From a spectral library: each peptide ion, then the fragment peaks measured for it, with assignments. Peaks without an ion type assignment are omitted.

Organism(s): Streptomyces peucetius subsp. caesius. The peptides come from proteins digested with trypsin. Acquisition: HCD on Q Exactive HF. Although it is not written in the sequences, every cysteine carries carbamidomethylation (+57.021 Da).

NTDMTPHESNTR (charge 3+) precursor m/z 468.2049
104.05	20	M immonium
110.07	41	H immonium
175.12	27	y1
188.10	18	a2
216.10	13	b2
372.18	91	y6++
412.19	13	y7-NH3++
420.70	100	y7++
462.22	20	y8-H2O++
471.23	13	y8++
477.24	37	y4
606.28	79	y5
743.34	28	y6
840.39	67	y7
Confidence: 99%